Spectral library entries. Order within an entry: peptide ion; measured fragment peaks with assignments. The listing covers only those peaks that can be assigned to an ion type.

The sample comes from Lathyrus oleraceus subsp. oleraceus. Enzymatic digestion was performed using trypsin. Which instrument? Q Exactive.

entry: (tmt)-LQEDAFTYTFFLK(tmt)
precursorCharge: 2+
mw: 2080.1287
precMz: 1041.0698
mz: [120.081, 136.076, 230.170, 315.259, 343.253, 376.275, 471.313, 489.360, 600.356, 636.424, 715.381, 786.418, 933.486, 1016.528]
RelativeIntensity: [224, 114, 1000, 100, 169, 337, 93, 97, 32, 51, 388, 135, 50, 39]
label: ["imm F", "imm Y", "tag ion", "a1", "b1", "y1", "b2", "y2", "b3", "y3", "b4", "b5", "b6", "b7-H2O"]
Confidence in the match: high

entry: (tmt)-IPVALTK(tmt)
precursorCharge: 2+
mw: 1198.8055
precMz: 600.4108
mz: [230.170, 268.166, 315.259, 343.254, 376.276, 381.248, 440.308, 477.324, 511.380, 539.374, 590.407, 610.414, 661.444, 723.496, 760.512, 839.555, 857.566, 1199.812]
RelativeIntensity: [1000, 122, 383, 274, 123, 22, 13, 169, 13, 31, 99, 22, 175, 14, 47, 21, 403, 87]
label: ["tag ion", "int(PVA)", "a1", "b1", "y1", "int(PVAL)", "b2", "y2", "a3", "b3", "y3", "b4", "y4", "b5", "y5", "y6-H2O", "y6", "prec"]
Confidence in the match: high

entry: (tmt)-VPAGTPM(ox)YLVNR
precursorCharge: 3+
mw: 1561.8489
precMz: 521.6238
mz: [112.087, 136.076, 141.102, 158.092, 169.097, 175.119, 226.118, 230.170, 245.095, 249.159, 272.135, 277.154, 289.162, 301.243, 329.238, 371.203, 388.230, 426.291, 469.333, 484.287, 497.328, 501.314, 526.354, 554.350, 627.403, 637.386, 647.350, 655.397, 664.377, 734.441, 747.414, 811.411, 844.467, 881.477]
RelativeIntensity: [30, 173, 37, 69, 51, 235, 46, 494, 109, 86, 197, 88, 90, 379, 1000, 75, 253, 166, 114, 36, 442, 286, 42, 398, 72, 122, 54, 100, 566, 242, 477, 50, 186, 65]
label: ["imm R-NH3", "imm Y", "int(PA-CO)", "y1-NH3", "int(PA)", "y1", "int(PAG)", "tag ion", "int(PM(ox))", "int(YL-CO)", "y2-NH3", "int(YL)", "y2", "a1", "b1", "y3-NH3", "y3", "b2", "a3", "y4-NH3", "b3", "y4", "a4", "b4", "a5", "b5-H2O", "y5-NH3", "b5", "y5", "b6-H2O", "y6-CH4SO", "y6", "y7-CH4SO", "b7-H2O"]
Confidence in the match: high

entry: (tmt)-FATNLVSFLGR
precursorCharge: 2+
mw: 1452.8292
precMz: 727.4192
mz: [112.087, 120.081, 158.092, 175.119, 215.114, 230.170, 232.141, 287.135, 328.198, 329.183, 349.243, 377.239, 400.220, 448.276, 492.293, 549.323, 579.327, 635.370, 645.354, 663.367, 678.398, 748.452, 776.451, 791.477, 875.519, 905.522, 944.544, 962.550, 1006.564, 1077.607, 1453.836]
RelativeIntensity: [41, 251, 96, 248, 43, 1000, 54, 43, 47, 36, 124, 167, 43, 111, 41, 75, 55, 35, 34, 439, 74, 77, 318, 50, 71, 40, 109, 98, 39, 167, 291]
label: ["imm R-NH3", "imm F", "y1-NH3", "y1", "y2-NH3", "tag ion", "y2", "int(ATN)", "y3-NH3", "int(TNL)", "a1", "b1", "int(ATNL)", "b2", "y4", "b3", "y5", "a4", "b4-H2O", "b4", "y6", "a5", "b5", "y7", "b6", "y8", "b7-H2O", "b7", "y9", "y10", "prec"]
Confidence in the match: high